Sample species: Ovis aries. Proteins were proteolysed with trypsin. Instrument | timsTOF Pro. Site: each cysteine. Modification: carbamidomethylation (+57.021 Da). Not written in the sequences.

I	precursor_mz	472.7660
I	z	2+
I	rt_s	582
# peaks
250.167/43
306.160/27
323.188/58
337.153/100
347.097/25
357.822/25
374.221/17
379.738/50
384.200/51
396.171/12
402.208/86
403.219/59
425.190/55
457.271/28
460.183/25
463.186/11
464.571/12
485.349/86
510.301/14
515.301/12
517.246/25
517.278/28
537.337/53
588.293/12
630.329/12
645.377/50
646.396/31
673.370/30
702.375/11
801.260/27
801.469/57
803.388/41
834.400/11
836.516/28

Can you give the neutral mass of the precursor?
That works out to 943.517 Da: (m/z − 1.00728) × 2.

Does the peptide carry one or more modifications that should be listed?
Negative.

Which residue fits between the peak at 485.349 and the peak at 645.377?
Taking the difference yields 160.028, in agreement with cysteine (C) with carbamidomethylation, residue mass 160.031.

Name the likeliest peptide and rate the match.
ADICKLPK (95%)

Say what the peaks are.
323.188 = y5++ | 379.738 = y6++ | 460.183 = b4 | 485.349 = y4 | 515.301 = internal ICKL | 517.246 = internal DICK | 588.293 = b5 | 645.377 = y5

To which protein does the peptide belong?
Collagen type VI alpha 3 chain (COL6A3, A0AC11AU72), residues 3206 to 3213 (other genes whose proteins hold it: 1).

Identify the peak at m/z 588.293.
The annotation at m/z 588.293 is b5, which stands for the first 5 residues (ADICK), charge 1+.

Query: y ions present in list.
y4, y5 and y6.

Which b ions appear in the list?
b4 and b5.